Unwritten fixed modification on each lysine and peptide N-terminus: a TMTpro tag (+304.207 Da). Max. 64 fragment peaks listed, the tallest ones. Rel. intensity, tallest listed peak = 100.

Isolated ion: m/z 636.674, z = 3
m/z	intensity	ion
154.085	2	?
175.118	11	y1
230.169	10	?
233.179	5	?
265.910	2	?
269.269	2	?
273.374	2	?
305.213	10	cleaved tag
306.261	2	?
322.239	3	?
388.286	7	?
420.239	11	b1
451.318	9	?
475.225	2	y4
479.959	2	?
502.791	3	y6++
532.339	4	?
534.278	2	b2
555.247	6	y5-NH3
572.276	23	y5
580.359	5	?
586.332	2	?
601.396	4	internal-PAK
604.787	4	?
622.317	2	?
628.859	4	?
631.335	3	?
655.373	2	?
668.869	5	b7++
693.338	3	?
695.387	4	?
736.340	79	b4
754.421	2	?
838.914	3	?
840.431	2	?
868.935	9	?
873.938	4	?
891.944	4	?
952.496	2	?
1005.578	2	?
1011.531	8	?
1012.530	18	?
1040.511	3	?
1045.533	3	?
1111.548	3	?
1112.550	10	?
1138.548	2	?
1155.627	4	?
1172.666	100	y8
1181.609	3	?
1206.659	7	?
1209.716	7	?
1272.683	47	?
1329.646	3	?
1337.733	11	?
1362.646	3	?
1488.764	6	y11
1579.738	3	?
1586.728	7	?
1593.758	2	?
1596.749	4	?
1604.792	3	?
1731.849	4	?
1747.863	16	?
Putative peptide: DNSDPAKPGNER (firm)
Modified residues: only the fixed ones | Elemental formula: C67[13C]14H132N20[15N]4O28 | Share of listed intensity explained: 48% | Protein: Hepatoma-derived growth factor-related protein 2 (Hdgfl2, Q3UMU9) | Location: 638-649 | Taxon: Mus musculus | Measured neutral mass: 1907.000 Da | Order not fixed by the main ion series: S3-D4, P5-A6, G9-E11

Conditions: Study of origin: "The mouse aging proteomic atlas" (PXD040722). Sample from Mus musculus. Recorded for this sample: strain: C57BL/6J; genotype: wild type; mixed in run: ages 6, 15, 24 and 30 months. Proteins were subjected to digestion with trypsin. Recorded on Orbitrap Fusion Lumos.